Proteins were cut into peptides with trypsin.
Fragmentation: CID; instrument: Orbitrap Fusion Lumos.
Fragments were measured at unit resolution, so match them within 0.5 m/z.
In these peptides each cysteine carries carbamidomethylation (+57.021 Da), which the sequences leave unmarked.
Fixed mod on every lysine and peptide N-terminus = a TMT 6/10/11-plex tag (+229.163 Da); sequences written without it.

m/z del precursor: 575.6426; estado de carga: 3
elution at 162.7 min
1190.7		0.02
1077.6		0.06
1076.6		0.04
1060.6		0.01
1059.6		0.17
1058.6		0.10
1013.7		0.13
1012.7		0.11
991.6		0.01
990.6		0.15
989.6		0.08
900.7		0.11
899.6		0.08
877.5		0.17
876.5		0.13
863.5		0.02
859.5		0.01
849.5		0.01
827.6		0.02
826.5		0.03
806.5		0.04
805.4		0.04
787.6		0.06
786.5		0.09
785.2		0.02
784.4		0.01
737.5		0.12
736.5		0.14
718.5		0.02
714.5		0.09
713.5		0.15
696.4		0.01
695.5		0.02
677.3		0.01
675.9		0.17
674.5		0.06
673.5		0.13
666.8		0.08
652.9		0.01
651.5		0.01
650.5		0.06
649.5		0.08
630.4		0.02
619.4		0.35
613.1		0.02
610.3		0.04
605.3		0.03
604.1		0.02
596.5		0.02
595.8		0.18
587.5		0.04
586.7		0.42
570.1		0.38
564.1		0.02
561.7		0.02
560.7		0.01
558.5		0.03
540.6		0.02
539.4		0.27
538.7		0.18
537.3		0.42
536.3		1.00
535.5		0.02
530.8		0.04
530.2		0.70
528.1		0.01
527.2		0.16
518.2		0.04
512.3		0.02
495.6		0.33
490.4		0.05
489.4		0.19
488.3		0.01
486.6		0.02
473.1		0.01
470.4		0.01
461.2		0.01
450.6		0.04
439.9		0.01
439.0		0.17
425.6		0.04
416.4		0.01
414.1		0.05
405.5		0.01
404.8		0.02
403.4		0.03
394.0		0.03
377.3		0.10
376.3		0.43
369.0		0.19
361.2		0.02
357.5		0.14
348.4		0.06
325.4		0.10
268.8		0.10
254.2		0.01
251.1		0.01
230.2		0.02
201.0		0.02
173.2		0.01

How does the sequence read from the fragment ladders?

The precursor appears at m/z 575.6426 with charge 3+; its neutral mass is 1723.906 Da.

Start at 19.018 (water plus a proton) and follow the y series from the C-terminus:
y1 376.3: +357.3 = K(+229.16)
y2 536.3: +160.0 = C(+57.02)
y3 649.5: +113.2 = L/I
y4 736.5: +87.0 = S
Final y -> MH+: 988.4 = a stretch that the mass alone does not identify

b ions, from the N-terminus, starting at a proton (1.007):
b(n) 805.4: +804.4 = a stretch that the mass alone does not identify
b(n) 876.5: +71.1 = A
b(n) 989.6: +113.1 = L/I
b(n) 1076.6: +87.0 = S
Mass difference, last b ion to MH+ minus H2O: 630.3 = a stretch that the mass alone does not identify

These singly charged ions give only part of the sequence: [804.4 Da]ALSLCK. Read L as L or I.

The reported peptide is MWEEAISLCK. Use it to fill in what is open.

804.4: [TMT6plex]-MWEE, 804.368 by calculation
The whole peptide comes to 1723.904 Da, against 1723.906 measured.

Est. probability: 99%
Fragment matches: y2++ at 268.8; y3++ at 325.4; y4++ at 369.0; y1+ at 376.3; y1+ isotope at 377.3; b5++ at 439.0; b6++ at 495.6; y2+ at 536.3; y2+ isotope at 537.3; b7++ at 538.7; precursor-H2O+++ at 570.1; b8++ at 595.8; y3+ at 649.5; y4+ at 736.5; b4+ at 805.4; b5+ at 876.5; b6+ at 989.6; b7-H2O+ at 1058.6; b7+ at 1076.6